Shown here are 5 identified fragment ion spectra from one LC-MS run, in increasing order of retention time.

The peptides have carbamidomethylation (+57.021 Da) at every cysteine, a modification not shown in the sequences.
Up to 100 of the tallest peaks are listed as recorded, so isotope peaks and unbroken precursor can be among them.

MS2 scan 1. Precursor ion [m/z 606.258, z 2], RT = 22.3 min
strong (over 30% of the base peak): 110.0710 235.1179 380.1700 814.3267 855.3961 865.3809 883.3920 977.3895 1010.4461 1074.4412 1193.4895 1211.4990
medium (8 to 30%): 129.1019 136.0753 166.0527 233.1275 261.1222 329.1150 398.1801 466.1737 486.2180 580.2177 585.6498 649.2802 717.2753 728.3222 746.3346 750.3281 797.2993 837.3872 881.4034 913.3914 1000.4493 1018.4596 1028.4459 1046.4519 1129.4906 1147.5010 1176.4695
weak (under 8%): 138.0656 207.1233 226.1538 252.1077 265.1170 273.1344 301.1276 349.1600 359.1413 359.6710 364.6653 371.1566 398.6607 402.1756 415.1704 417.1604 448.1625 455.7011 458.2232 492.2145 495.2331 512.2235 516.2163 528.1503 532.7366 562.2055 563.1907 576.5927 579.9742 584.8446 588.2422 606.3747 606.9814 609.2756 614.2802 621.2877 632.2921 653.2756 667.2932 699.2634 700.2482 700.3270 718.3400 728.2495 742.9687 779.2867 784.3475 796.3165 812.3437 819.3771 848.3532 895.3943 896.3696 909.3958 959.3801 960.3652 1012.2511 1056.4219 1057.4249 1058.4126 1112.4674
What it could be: {"HPYPHNHYM(ox)": "almost certain, 99%"}
What each peak is:
110.0710	Imm-H
136.0753	Imm-Y
166.0527	y1
207.1233	a2
233.1275	internal PY-CO
235.1179	b2
252.1077	internal HN
261.1222	internal PY
265.1170	y2-CH4SO
273.1344	internal HY-CO
301.1276	internal HY
329.1150	y2
349.1600	internal PHN
359.1413	y5 2+
364.6653	b6-H2O 2+
380.1700	b3-H2O
398.1801	b3
402.1756	y3-CH4SO
415.1704	internal NHY
448.1625	y3-H2O
466.1737	y3
486.2180	internal PHNH
495.2331	b4
512.2235	internal YPHN
516.2163	y4-CH4SO
562.2055	y4-H2O
563.1907	y4-NH3
580.2177	y4
609.2756	internal PYPHN
614.2802	b5-H2O
632.2921	b5
649.2802	internal PHNHY
653.2756	y5-CH4SO
700.2482	y5-NH3
717.2753	y5
718.3400	a6
728.3222	b6-H2O
746.3346	b6
750.3281	y6-CH4SO
797.2993	y6-NH3
814.3267	y6
855.3961	a7
865.3809	b7-H2O
883.3920	b7
913.3914	y7-CH4SO
960.3652	y7-NH3
977.3895	y7
1010.4461	y8-CH4SO
1018.4596	a8
1028.4459	b8-H2O
1046.4519	b8
1074.4412	y8
1211.4990	parent

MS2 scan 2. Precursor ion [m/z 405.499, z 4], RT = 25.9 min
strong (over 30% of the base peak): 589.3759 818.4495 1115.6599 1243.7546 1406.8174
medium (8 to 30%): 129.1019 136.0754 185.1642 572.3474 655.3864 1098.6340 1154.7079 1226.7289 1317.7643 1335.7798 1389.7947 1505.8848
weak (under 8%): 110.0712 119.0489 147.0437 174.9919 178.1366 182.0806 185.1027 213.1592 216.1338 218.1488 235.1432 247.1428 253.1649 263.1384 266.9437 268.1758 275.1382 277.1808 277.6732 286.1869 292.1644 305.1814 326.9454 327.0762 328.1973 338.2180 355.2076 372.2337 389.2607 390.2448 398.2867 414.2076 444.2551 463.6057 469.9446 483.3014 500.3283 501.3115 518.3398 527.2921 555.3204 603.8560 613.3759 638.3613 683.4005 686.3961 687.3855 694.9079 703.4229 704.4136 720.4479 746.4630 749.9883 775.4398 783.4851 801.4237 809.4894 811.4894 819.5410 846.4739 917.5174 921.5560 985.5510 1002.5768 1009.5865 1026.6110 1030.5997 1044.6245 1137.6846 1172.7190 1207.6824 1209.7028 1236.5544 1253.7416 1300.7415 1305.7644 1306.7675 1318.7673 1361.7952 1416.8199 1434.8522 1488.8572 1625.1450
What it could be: {"IVYKIRAADKRSKA": "almost certain, 99%"}
What each peak is:
136.0754	Imm-Y
185.1642	a2
213.1592	b2
216.1338	internal SK
218.1488	y2
235.1432	internal VY-CO
263.1384	internal VY
286.1869	y5-H2O 2+
292.1644	internal YK
305.1814	y3
372.2337	internal KRS
398.2867	internal KIR
414.2076	internal RAAD
444.2551	y4-NH3
500.3283	internal KRSK
572.3474	y5-NH3
589.3759	y5
613.3759	y11-H2O 2+
686.3961	y6-H2O
694.9079	y12-H2O 2+
775.4398	y7
846.4739	y8
985.5510	y9-NH3
1002.5768	y9
1030.5997	b9
1098.6340	y10-NH3
1115.6599	y10
1226.7289	y11-NH3
1243.7546	y11
1389.7947	y12-NH3
1406.8174	y12
1488.8572	y13-NH3
1505.8848	y13

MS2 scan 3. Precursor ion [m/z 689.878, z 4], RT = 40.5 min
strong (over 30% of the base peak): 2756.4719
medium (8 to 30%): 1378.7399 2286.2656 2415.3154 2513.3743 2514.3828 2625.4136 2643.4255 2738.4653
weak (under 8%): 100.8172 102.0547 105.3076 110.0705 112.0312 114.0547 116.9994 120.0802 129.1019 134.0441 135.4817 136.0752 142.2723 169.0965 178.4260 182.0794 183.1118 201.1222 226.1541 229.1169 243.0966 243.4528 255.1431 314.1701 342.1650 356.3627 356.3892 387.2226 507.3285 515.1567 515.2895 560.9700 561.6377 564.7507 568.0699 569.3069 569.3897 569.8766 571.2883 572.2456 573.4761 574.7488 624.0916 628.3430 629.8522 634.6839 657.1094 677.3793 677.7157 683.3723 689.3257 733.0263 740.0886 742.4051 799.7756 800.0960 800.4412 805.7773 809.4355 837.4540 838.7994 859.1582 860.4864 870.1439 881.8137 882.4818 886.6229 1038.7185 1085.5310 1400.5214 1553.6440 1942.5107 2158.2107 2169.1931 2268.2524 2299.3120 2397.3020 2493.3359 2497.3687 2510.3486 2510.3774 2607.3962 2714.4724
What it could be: {"(ac)-AEVEQKKKRTFRKFTYRGVDLD": "highly likely, 90%"}
What each peak is:
102.0547	Imm-E
114.0547	b1
120.0802	Imm-F
134.0441	y1
136.0752	Imm-Y
229.1169	y2-H2O
243.0966	b2
314.1701	a3
342.1650	b3
515.2895	b12 3+
634.6839	y15 3+
677.3793	y16 3+
677.7157	y16 3+ iso1
805.7773	y19 3+
837.4540	b20 3+
838.7994	y20 3+
881.8137	y21 3+
1085.5310	y9
1378.7399	parent 2+
2158.2107	y17
2268.2524	y18-H2O
2286.2656	y18
2397.3020	y19-H2O
2415.3154	y19
2493.3359	b20-NH3
2497.3687	y20-NH3
2510.3486	b20
2514.3828	y20
2625.4136	y21-H2O
2643.4255	y21
2756.4719	parent

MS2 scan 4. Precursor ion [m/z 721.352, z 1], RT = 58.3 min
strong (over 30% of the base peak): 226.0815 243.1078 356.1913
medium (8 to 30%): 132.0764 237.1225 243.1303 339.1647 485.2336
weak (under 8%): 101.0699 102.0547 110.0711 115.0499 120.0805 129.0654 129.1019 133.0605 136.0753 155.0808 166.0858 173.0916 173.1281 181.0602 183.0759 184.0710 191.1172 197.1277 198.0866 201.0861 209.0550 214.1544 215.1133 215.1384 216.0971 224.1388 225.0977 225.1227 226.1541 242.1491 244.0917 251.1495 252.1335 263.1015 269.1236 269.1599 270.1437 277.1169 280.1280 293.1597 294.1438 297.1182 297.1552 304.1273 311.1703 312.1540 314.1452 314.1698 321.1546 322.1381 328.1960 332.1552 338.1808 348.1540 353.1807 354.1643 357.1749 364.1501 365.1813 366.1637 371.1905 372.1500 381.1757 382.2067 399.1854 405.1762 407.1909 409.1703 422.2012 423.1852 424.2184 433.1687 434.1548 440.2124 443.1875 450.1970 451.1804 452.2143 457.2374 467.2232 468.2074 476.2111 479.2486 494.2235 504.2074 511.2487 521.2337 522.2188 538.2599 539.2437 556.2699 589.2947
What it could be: {"TAPSAGAF": "highly likely, 90%", "NAIGEAF": "less likely, 5%"}
Another sequence also explains some of the peaks.
What each peak is under the best match:
120.0805	Imm-F
166.0858	y1
173.0916	b2
237.1225	y2
242.1491	a3
270.1437	b3
294.1438	y3
339.1647	b4-H2O
357.1749	b4
365.1813	y4
452.2143	y5
457.2374	a6
467.2232	b6-H2O
485.2336	b6
538.2599	b7-H2O
556.2699	b7

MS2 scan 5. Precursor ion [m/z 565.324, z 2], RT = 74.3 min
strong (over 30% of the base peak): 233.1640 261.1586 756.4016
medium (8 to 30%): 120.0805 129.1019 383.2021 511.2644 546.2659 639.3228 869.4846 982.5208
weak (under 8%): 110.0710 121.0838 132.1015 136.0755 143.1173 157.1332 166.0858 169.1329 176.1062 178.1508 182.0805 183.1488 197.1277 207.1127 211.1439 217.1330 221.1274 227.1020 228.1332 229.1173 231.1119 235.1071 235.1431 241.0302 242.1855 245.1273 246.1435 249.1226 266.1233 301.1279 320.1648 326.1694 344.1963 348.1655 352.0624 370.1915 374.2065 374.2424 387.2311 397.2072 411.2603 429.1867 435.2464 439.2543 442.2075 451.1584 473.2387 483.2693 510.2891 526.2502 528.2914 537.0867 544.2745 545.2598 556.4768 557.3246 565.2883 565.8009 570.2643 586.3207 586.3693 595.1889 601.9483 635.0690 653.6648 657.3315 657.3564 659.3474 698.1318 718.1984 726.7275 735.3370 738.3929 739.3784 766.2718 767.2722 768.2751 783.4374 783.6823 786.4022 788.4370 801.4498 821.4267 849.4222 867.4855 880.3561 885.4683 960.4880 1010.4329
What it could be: {"FLIPIYHQV": "almost certain, 99%"}
What each peak is:
110.0710	Imm-H
120.0805	Imm-F
121.0838	Imm-F iso1
136.0755	Imm-Y
183.1488	internal IP-CO
211.1439	internal IP
228.1332	y2-H2O
229.1173	y2-NH3
233.1640	a2
246.1435	y2
261.1586	b2
266.1233	internal HQ
301.1279	internal YH
370.1915	y6-NH3 2+
374.2065	internal PIY
374.2424	b3
383.2021	y3
429.1867	internal YHQ
435.2464	y7 2+
483.2693	y8-NH3 2+
511.2644	internal PIYH
546.2659	y4
639.3228	internal PIYHQ
659.3474	y5
739.3784	y6-NH3
756.4016	y6
869.4846	y7
Likely also present: FPVEIKSFY/2 at m/z 565.30, with y1 182.0805, b2 245.1273, b3 344.1963, b4 473.2387, y4 544.2745, b5 586.3207, y5 657.3564, y6 786.4022, b7 801.4498, y7 885.4683, y8 982.5208

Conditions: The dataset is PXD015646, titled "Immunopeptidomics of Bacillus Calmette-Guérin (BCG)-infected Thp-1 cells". Experimental condition: organism: Homo sapiens infected with Mycobacterium bovis BCG; strain: THP-1; material: macrophage-like cells (PMA-differentiated); treatment: infection with BCG-GFP; extract: HLA class I-bound peptides (W6/32 immunoprecipitation); fraction: pooled even HPLC fractions. Peptides analyzed as is, no protease digest. Instrument for these spectra: Orbitrap Fusion Lumos.